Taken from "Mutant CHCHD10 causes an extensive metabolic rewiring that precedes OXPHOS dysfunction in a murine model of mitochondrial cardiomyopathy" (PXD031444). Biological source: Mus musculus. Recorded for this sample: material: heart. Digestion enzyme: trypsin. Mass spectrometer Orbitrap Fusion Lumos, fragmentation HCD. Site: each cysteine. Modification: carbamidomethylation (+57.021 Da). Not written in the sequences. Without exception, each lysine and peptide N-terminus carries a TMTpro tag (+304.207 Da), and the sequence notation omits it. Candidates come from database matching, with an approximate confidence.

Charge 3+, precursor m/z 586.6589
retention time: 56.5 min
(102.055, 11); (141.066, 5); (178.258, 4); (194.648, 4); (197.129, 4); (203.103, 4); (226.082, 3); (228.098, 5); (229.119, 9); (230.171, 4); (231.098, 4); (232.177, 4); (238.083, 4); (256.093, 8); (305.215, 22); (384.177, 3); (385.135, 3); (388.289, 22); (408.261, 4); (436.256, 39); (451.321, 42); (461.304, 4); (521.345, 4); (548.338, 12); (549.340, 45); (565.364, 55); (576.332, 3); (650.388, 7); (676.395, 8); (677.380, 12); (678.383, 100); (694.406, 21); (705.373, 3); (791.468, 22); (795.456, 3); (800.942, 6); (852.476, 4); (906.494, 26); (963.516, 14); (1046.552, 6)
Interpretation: MIELDGTENK
Estimated confidence: leaning
Runners-up: MLELDGTENK [doubtful]
Neutral mass: 1756.955 Da
Peaks accounted for (top candidate): y1 at 451.321; y2 at 565.364; y3 at 694.406; y4 at 795.456; y5 at 852.476; b1 at 436.256; b2 at 549.340; b3 at 678.383; b4 at 791.468; b5 at 906.494; b6 at 963.516; y2-NH3 at 548.338; y3-H2O at 676.395; y3-NH3 at 677.380; b7-H2O at 1046.552; a1 at 408.261; a2 at 521.345; a3 at 650.388; internal-TE-CO at 203.103; internal-LD at 229.119; internal-TE at 231.098; imm E at 102.055; intact tag at 305.215